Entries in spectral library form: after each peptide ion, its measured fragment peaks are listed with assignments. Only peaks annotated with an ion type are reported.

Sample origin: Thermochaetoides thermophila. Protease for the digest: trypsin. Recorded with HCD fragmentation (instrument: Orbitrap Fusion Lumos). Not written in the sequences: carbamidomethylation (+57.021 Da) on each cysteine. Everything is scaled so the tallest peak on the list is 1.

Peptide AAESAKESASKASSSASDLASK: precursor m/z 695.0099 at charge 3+
* 1060.523 Th / 0.11 b(11)
* 1023.493 Th / 0.83 y(11)
* 1005.480 Th / 0.11 y(11)-H2O
* 970.970 Th / 0.26 y(20)^2
* 961.967 Th / 0.10 y(20)-H2O^2
* 952.456 Th / 1.00 y(10)
* 934.446 Th / 0.13 y(10)-H2O
* 932.432 Th / 0.26 b(10)
* 916.433 Th / 0.09 b(20)-H2O^2
* 914.420 Th / 0.10 b(10)-H2O
* 906.451 Th / 0.33 y(19)^2
* 865.424 Th / 0.59 y(9)
* 862.934 Th / 0.20 y(18)^2
* 847.415 Th / 0.06 y(9)-H2O
* 845.399 Th / 0.21 b(9)
* 833.380 Th / 0.40 b(18)^2
* 827.411 Th / 0.25 y(17)^2
* 778.392 Th / 0.37 y(8)
* 774.360 Th / 0.12 b(8)
* 763.372 Th / 0.15 y(16)^2
* 754.357 Th / 0.08 y(16)-H2O^2
* 698.847 Th / 0.12 y(15)^2
* 691.360 Th / 0.21 y(7)
* 689.005 Th / 0.32 precursor-H2O^3
* 687.331 Th / 0.16 b(7)
* 671.330 Th / 0.16 y(21)^3
* 647.651 Th / 0.19 y(20)^3
* 620.322 Th / 0.17 y(6)
* 619.813 Th / 0.07 y(13)^2
* 609.800 Th / 0.14 b(13)^2
* 604.638 Th / 0.18 y(19)^3
* 576.297 Th / 0.12 y(12)^2
* 566.285 Th / 0.32 b(12)^2
* 557.280 Th / 0.25 b(12)-H2O^2
* 530.766 Th / 0.08 b(11)^2
* 503.246 Th / 0.10 y(11)-H2O^2
* 430.192 Th / 0.12 b(5)
* 418.265 Th / 0.43 y(4)
* 416.213 Th / 0.08 internal ESAK
* 412.182 Th / 0.11 b(5)-H2O
* 359.156 Th / 0.12 b(4)
* 305.181 Th / 0.23 y(3)
* 287.171 Th / 0.08 y(3)-H2O
* 272.123 Th / 0.22 b(3)
* 234.144 Th / 0.52 y(2)
* 216.134 Th / 0.32 y(2)-H2O
* 201.086 Th / 0.08 internal AE
Chance of being right: 99%

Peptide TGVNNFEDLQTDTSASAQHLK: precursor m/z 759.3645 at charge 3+
* 1399.698 Th / 0.15 y(13)
* 1286.616 Th / 0.29 y(12)
* 1269.599 Th / 0.23 y(12)-NH3
* 1158.561 Th / 1.00 y(11)
* 1140.548 Th / 0.23 y(11)-H2O
* 1057.517 Th / 0.88 y(10)
* 942.491 Th / 0.82 y(9)
* 877.362 Th / 0.58 b(8)
* 860.337 Th / 0.15 b(8)-NH3
* 841.444 Th / 0.77 y(8)
* 754.414 Th / 0.66 y(7)
* 683.378 Th / 0.69 y(6)
* 633.293 Th / 0.16 b(6)
* 616.268 Th / 0.21 b(6)-NH3
* 596.347 Th / 0.30 y(5)
* 469.199 Th / 0.24 b(5)-NH3
* 397.254 Th / 0.37 y(3)
* 392.143 Th / 0.16 internal FED
* 376.158 Th / 0.13 internal NNF
* 372.186 Th / 0.18 b(4)
* 260.195 Th / 0.58 y(2)
* 258.143 Th / 0.29 b(3)
* 242.185 Th / 0.19 y(2)-H2O
* 240.133 Th / 0.20 b(3)-H2O
Chance of being right: 99%

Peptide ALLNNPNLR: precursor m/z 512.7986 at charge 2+
* 840.468 Th / 0.85 y(7)
* 823.442 Th / 0.10 y(7)-NH3
* 727.384 Th / 1.00 y(6)
* 710.358 Th / 0.09 y(6)-NH3
* 613.342 Th / 0.43 y(5)
* 596.315 Th / 0.05 y(5)-NH3
* 499.299 Th / 0.64 y(4)
* 482.272 Th / 0.06 y(4)-NH3
* 477.282 Th / 0.03 y(8)^2
* 402.246 Th / 0.03 y(3)
* 342.177 Th / 0.04 internal LNN
* 298.213 Th / 0.06 b(3)
* 288.203 Th / 0.03 y(2)
* 229.093 Th / 0.03 internal NN
* 228.134 Th / 0.16 internal LN
* 227.176 Th / 0.03 internal LL
* 200.139 Th / 0.07 internal LN-CO
* 199.181 Th / 0.05 internal LL-CO
* 185.128 Th / 0.45 b(2)
Chance of being right: 99%